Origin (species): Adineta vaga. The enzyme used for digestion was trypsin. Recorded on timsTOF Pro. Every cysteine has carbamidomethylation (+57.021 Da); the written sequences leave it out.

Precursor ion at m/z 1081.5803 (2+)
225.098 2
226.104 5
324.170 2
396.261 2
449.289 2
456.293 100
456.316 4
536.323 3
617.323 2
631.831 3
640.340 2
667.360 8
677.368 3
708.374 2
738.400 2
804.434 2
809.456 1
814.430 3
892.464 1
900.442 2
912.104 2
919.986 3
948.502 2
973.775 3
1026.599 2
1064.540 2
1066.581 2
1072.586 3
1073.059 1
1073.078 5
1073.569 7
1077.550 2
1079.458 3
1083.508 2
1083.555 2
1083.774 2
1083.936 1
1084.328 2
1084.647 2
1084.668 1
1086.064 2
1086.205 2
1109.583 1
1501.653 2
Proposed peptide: SHVIVMAATNRPNSIDPALR, probability 90%
Mods: none
Molecular formula: C92H156N30O28S
Mass error: +1.6 ppm
Intensity explained: 61%
Bond coverage: 7 of 19
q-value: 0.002
Neutral mass: 2161.146 Da
Marked peaks:
* 456.293 = y(4)
* 667.360 = b(6)
* 677.368 = y(12)²⁺
* 536.323 = b(5)
* 1072.586 = p-H2O²⁺
* 225.098 = b(2)
* 449.289 = internal HVIV
* 738.400 = b(7)
* 324.170 = b(3)
* 892.464 = b(9)-H2O
* 1073.059 = p-NH3²⁺